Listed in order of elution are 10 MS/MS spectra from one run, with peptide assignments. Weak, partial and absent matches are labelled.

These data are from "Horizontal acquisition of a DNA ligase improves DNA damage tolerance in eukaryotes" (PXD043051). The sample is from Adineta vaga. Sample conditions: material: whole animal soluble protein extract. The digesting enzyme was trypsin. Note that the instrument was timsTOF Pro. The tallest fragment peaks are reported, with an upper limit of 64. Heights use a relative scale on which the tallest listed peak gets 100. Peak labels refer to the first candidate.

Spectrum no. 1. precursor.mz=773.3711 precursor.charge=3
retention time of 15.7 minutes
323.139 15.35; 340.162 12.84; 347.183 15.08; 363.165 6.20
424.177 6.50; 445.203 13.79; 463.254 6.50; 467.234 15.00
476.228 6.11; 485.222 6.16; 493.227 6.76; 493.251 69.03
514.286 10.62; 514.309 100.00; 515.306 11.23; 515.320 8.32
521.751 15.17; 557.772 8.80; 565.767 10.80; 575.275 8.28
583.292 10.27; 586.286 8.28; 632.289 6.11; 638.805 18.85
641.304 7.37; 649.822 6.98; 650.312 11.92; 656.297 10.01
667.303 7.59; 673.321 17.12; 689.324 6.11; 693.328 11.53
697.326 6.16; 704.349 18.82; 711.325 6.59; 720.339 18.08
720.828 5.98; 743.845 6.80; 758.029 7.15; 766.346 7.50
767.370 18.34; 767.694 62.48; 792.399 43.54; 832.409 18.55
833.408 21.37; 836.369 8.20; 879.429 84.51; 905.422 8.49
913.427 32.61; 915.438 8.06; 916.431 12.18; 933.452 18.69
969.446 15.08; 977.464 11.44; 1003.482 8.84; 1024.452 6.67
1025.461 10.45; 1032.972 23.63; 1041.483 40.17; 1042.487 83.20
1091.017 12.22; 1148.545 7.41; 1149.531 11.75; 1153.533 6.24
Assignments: nothing assigned
Proposed peptide: no peptide assigned
Measured neutral mass: 2317.091 Da

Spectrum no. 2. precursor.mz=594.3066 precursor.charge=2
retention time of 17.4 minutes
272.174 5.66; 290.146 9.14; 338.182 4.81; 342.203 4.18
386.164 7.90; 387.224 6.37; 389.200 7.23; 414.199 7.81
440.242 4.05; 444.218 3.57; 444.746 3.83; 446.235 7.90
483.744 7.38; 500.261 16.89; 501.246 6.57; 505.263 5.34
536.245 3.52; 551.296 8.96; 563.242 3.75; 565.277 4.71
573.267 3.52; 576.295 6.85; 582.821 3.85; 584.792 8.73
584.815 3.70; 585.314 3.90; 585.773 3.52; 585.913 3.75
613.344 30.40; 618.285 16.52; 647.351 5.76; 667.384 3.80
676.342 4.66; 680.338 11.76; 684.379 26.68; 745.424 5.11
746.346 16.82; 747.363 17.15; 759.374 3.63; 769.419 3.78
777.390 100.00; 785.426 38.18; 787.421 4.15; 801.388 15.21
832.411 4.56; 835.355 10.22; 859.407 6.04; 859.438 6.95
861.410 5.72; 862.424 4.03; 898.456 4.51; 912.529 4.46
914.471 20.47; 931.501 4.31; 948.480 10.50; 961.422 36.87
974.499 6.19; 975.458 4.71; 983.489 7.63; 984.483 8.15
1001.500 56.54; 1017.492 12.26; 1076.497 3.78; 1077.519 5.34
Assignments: nothing assigned
Proposed peptide: unidentified
Measured neutral mass: 1186.599 Da

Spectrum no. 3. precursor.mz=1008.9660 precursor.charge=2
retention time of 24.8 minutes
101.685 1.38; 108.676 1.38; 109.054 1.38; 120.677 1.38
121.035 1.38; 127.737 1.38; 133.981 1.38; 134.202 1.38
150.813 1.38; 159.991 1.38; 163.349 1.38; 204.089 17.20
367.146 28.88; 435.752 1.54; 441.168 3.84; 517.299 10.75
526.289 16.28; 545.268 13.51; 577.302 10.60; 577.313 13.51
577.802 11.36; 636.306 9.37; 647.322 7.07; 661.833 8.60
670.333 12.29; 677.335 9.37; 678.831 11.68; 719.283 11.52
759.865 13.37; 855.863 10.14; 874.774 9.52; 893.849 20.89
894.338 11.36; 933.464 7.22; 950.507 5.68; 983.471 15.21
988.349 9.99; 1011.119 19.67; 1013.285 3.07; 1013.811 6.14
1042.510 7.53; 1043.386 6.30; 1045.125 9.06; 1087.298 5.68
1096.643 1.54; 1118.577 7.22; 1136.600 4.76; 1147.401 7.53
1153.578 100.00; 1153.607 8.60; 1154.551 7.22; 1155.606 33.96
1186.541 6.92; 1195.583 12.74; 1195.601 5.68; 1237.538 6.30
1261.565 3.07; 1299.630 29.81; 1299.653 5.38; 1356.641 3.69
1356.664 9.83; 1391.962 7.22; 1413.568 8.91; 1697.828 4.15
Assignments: nothing assigned
Proposed peptide: no reliable match
Measured neutral mass: 2015.917 Da

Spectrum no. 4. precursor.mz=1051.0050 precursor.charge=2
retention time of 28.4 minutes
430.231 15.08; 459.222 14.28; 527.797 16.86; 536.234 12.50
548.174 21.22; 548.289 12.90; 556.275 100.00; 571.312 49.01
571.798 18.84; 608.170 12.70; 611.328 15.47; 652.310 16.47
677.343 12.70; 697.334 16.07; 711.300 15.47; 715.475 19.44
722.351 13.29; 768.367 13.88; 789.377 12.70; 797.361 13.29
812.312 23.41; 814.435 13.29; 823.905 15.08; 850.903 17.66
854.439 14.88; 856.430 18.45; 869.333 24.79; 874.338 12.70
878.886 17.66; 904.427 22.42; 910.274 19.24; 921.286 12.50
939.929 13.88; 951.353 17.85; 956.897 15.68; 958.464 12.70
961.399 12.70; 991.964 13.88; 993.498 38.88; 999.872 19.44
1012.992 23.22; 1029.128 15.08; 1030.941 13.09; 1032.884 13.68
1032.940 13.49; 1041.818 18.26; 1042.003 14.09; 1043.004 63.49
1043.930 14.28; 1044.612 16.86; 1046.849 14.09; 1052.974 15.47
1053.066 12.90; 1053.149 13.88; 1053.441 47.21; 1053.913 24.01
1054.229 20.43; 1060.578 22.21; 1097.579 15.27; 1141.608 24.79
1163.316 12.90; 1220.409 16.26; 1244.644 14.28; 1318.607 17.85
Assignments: nothing assigned
Proposed peptide: no reliable match
Measured neutral mass: 2099.995 Da

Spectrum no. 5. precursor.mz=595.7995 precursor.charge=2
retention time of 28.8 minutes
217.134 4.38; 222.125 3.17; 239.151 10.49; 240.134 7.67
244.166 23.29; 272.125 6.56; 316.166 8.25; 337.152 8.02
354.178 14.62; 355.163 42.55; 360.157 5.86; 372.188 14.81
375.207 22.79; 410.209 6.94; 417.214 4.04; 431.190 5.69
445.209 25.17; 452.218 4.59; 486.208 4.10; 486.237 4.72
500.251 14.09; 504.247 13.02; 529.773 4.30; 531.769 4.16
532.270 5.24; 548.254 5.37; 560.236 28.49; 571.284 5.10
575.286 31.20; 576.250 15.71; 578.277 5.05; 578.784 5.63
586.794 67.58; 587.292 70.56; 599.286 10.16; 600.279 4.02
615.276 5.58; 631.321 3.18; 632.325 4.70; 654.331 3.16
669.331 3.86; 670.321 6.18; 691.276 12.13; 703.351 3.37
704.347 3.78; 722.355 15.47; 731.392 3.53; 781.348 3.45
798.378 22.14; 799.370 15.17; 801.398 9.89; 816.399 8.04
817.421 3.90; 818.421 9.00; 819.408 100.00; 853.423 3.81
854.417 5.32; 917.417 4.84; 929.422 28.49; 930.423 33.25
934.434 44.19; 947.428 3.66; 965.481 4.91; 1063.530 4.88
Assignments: nothing assigned
Proposed peptide: unidentified
Measured neutral mass: 1189.584 Da

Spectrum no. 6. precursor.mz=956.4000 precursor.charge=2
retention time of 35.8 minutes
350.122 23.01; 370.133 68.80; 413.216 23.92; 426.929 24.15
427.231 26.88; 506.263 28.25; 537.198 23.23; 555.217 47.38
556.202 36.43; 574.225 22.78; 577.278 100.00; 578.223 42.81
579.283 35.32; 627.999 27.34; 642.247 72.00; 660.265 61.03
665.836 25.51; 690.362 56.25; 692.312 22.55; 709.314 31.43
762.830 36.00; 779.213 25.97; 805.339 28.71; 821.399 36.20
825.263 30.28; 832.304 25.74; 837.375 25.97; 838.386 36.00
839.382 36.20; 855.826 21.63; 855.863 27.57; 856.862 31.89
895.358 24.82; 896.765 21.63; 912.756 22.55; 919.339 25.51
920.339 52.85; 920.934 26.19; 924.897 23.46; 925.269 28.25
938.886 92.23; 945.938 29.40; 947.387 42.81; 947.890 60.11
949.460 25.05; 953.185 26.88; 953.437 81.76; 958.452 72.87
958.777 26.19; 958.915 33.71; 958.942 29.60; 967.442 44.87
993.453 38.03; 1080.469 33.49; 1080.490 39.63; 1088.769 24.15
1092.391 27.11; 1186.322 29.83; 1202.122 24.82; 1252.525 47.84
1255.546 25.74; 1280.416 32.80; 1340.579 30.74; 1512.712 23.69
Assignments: nothing assigned
Proposed peptide: unidentified
Measured neutral mass: 1910.785 Da

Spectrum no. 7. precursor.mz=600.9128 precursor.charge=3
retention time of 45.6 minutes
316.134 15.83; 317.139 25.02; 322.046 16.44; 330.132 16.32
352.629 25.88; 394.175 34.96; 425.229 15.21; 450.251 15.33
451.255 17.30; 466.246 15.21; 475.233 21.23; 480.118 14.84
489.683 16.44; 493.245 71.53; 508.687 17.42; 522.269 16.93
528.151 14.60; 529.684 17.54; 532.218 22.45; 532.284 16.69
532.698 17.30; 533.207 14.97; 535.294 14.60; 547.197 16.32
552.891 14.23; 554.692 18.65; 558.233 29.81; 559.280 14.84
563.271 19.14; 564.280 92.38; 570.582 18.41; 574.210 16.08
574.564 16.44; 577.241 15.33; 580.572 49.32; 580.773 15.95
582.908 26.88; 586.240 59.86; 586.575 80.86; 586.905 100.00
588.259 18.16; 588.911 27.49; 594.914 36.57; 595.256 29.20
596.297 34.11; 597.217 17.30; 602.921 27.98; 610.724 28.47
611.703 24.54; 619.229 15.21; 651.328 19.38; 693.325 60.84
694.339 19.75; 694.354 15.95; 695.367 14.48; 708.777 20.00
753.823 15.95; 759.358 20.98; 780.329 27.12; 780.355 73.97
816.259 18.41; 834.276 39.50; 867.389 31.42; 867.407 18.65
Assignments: nothing assigned
Proposed peptide: unidentified
Measured neutral mass: 1799.717 Da

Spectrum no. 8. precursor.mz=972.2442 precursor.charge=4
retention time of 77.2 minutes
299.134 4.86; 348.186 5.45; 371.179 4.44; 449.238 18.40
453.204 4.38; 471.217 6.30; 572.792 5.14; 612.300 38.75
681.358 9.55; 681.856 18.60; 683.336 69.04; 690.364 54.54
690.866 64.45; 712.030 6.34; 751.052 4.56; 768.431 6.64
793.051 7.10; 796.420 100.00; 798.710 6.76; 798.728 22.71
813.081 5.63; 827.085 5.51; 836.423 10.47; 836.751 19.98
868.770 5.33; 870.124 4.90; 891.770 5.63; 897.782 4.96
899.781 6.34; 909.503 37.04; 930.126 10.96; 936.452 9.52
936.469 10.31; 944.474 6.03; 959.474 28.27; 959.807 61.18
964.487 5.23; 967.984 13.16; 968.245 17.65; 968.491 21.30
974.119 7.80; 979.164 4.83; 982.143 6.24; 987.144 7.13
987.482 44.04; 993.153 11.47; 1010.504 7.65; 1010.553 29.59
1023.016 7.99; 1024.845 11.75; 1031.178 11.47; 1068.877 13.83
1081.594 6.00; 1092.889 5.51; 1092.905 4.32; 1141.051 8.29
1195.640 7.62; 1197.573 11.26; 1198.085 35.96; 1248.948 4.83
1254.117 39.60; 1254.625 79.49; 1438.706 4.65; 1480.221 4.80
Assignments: nothing assigned
Proposed peptide: unidentified
Measured neutral mass: 3884.948 Da

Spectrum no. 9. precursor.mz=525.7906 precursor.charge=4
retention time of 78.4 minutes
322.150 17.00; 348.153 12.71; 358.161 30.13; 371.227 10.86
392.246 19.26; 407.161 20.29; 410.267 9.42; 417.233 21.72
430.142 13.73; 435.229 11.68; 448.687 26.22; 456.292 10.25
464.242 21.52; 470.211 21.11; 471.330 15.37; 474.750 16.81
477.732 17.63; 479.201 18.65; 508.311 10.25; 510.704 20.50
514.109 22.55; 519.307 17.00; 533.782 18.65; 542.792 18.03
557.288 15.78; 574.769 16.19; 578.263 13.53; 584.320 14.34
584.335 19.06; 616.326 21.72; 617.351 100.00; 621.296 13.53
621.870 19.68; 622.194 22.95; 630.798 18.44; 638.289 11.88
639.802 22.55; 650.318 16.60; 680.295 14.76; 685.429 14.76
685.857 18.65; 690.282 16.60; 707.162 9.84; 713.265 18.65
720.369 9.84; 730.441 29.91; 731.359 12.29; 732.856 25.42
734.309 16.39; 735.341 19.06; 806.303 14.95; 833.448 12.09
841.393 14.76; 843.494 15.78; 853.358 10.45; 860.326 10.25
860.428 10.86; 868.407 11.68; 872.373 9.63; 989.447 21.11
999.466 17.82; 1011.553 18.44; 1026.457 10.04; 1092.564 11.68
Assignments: nothing assigned
Proposed peptide: no reliable match
Measured neutral mass: 2099.133 Da

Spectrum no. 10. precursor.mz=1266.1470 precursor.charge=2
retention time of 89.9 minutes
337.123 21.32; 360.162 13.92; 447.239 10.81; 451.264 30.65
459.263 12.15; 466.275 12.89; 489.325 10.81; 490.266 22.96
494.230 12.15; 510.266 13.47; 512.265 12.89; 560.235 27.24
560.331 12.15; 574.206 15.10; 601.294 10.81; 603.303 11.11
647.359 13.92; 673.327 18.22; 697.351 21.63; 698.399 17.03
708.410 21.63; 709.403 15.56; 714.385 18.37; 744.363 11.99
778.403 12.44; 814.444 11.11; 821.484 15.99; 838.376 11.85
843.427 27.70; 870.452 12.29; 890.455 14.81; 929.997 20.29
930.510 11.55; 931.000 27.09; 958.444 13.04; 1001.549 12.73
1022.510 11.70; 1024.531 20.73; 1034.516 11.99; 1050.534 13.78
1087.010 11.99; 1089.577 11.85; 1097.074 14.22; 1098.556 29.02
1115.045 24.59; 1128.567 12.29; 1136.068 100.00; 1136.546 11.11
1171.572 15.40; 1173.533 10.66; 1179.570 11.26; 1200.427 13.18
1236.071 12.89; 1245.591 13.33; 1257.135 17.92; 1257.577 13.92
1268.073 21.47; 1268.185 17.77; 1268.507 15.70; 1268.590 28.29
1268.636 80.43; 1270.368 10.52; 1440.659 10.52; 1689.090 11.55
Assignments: nothing assigned
Proposed peptide: no confident match
Measured neutral mass: 2530.279 Da